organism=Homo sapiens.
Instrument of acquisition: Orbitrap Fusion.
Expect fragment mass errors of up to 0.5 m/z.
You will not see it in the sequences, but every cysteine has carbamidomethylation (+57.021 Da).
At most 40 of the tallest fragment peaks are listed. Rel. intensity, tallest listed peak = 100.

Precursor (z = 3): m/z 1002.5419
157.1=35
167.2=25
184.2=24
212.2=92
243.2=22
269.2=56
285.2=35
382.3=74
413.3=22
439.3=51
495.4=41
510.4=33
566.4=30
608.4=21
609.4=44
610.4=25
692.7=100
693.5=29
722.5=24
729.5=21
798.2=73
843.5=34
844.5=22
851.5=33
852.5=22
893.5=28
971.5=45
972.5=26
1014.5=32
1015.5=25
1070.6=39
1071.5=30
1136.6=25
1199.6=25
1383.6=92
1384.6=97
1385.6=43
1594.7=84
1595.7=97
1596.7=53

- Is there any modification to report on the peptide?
  Yes, it bears a heavy SILAC label on K27.

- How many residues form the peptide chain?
  27 residues in total.

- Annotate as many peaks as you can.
    269.2 y2 +NK[Label:13C(6)15N(2)]
  382.3 y3 +L
  495.4 y4 +I
  566.4 y5 +A
  729.5 y6 +Y
  843.5 y7 +N
  971.5 y8 +Q
  1070.6 y9 +V
  1383.6 y12 +PSE
  692.7 y12^2
  798.2 y14^2 +PN
  157.1 b2 +GV
  285.2 b3 +Q
  608.4 b6 +PLL
  893.5 b9 +DAV
  851.5 b16-H2O^2
  1199.6 y21^2 or y10
  844.5 y7 13C
  972.5 y8 13C
  1071.5 y9 13C
  1384.6 y12 13C

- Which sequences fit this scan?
  GVQPLLDAVLEYLPNPSEVQNYAILNK[Label:13C(6)15N(2)]
P(correct): 99%

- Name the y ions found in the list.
  y2, y3, y4, y5, y6, y7, y8, y9, y12 and y14.

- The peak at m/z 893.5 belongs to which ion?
  The peak at m/z 893.5 is assigned to b9, which represents the first 9 residues (GVQPLLDAV), charge 1+.

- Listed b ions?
  b2, b3, b6 and b9.